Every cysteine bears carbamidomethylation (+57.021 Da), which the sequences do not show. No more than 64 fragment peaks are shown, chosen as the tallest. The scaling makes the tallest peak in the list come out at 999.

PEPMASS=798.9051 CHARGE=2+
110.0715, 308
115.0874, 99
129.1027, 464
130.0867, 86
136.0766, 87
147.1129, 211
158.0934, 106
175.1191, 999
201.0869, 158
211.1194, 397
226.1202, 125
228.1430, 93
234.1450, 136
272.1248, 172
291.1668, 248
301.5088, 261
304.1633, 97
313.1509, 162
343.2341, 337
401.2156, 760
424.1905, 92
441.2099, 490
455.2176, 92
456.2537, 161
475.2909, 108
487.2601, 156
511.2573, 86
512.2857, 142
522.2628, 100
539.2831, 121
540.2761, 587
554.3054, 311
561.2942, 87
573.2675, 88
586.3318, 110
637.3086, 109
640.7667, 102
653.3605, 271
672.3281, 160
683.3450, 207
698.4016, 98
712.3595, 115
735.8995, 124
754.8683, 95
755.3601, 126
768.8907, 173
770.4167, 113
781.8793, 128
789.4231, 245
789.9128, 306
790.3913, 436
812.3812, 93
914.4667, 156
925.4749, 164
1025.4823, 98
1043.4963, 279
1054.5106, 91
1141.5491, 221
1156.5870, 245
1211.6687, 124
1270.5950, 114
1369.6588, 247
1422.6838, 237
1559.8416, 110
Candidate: ARVESEIEELHER
Certainty: 99%
Modified residues: none
Formula: C66H109N21O25
Monoisotopic mass: 1595.7903 Da
Error: +3.3 ppm
Observed mass: 1595.796 Da
Interpreted peaks: 110.0715 immonium H, 158.0934 y1-17, 175.1191 y1, 211.1194 b2-17, 228.1430 b2, 304.1633 y2, 424.1905 y3-17, 456.2537 b4, 522.2628 b9^2, 554.3054 y4, 672.3281 b6, 683.3450 y5, 754.8683 y12-17^2, 789.9128 precursor-18^2, 790.3913 precursor-17^2, 812.3812 y6, 914.4667 b8, 925.4749 y7, 1025.4823 b9-18, 1043.4963 b9, 1054.5106 y8, 1141.5491 y9, 1156.5870 b10, 1270.5950 y10, 1369.6588 y11, 1422.6838 b12

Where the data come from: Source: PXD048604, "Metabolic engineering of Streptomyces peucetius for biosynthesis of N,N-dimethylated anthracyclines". The sample analysed here came from Streptomyces peucetius subsp. caesius. Digestion enzyme: trypsin. Recorded with HCD fragmentation (instrument: Q Exactive HF).